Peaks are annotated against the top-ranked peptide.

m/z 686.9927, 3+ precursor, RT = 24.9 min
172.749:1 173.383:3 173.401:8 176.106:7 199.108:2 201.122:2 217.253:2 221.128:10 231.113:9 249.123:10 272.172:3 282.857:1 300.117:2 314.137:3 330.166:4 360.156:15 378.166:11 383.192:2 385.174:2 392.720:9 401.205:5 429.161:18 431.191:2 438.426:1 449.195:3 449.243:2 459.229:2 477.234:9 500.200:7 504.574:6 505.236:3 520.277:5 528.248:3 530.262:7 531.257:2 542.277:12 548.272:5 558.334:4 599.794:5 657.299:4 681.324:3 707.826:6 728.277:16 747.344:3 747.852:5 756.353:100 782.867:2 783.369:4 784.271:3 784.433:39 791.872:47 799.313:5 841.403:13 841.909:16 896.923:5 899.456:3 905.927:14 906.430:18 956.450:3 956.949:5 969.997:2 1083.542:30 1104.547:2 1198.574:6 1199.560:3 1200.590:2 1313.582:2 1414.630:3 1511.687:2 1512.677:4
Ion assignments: 272.17 (y2), 558.33 (y5), 784.43 (y7), 392.72 (y7^2+), 899.46 (y8), 1083.54 (y10), 542.28 (y10^2+), 1198.57 (y11), 599.79 (y11^2+), 1313.58 (y12), 657.30 (y12^2+), 1414.63 (y13), 707.83 (y13^2+), 1511.69 (y14), 756.35 (y14^2+), 791.87 (y15^2+), 841.40 (y16^2+), 905.93 (y17^2+), 956.45 (y18^2+), 249.12 (b2), 378.17 (b3), 477.23 (b4), 548.27 (b5), 747.34 (y14-H2O^2+), 782.87 (y15-H2O^2+), 896.92 (y17-H2O^2+), 231.11 (b2-H2O), 360.16 (b3-H2O), 459.23 (b4-H2O), 530.26 (b5-H2O), 221.13 (a2), 449.24 (a4), 520.28 (a5), 681.32 (p-NH3^3+), 199.11 (int. PT), 300.12 (int. DPS), 314.14 (int. PTD), 330.17 (int. TEV), 385.17 (int. APTD), 401.21 (int. TEVA), 429.16 (int. PTDD), 747.85 (y14-H2O^2+ isotope), 841.91 (y16^2+ isotope), 906.43 (y17^2+ isotope), 956.95 (y18^2+ isotope), 1512.68 (y14 isotope)
Sequences that fit: {"FTEVAPTDDPSDPEGTKPR": "high, 99%"}
Calculated mass: 2057.9542 Da; Bond coverage: 13 of 18; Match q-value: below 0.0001; Stretches of unproven order: P10-S11, P13-E14, G15-K17, P18-R19

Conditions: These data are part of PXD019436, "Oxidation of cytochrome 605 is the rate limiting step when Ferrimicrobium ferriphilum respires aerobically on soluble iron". Material from Ferrimicrobium acidiphilum DSM 19497 was analysed. Sample conditions: run type: fraction series; strain: DSM 19497; material: cells; fraction: basic reverse phase fraction 03. Peptides were produced with trypsin as the protease. The fragmentation method was HCD, and the measurements were made on Orbitrap Fusion.